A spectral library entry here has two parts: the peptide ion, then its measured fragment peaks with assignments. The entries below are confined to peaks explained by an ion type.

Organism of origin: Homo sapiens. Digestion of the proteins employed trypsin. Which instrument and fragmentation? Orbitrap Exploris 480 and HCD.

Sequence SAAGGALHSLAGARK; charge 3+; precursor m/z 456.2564
129.067, 5 <internal-AG>
129.103, 46 <y1-H2O>
130.087, 5 <y1-NH3>
131.082, 100 <a2>
147.114, 9 <y1>
159.077, 62 <b2>
186.089, 12 <internal-AGG>
201.124, 4 <internal-SL>
225.099, 4 <internal-HS>
230.114, 5 <b3>
251.153, 4 <internal-LH>
257.126, 11 <internal-AAGG>
411.241, 7 <y8-H2O++>
420.247, 20 <y8++>
431.270, 8 <y4>
476.785, 6 <y9++>
502.315, 11 <y5>
560.325, 7 <y12-H2O++>
569.329, 36 <y12++>
595.842, 6 <y13-H2O++>
596.337, 9 <y13-NH3++>
604.849, 38 <y13++>
615.396, 10 <y6>
640.367, 7 <y14++>
702.429, 42 <y7>
839.485, 25 <y8>
P(correct): 99%

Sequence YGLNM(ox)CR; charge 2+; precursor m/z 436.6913
136.076, 100 <imm(Y)>
175.119, 10 <y1>
193.098, 6 <a2>
221.092, 9 <b2>
278.129, 3 <y2>
316.165, 2 <b3-H2O>
361.166, 2 <y3-CH4SO>
425.164, 3 <y3>
475.209, 16 <y4-CH4SO>
539.206, 12 <y4>
588.292, 12 <y5-CH4SO>
645.314, 42 <y6-CH4SO>
652.286, 5 <y5>
709.313, 24 <y6>
P(correct): 99%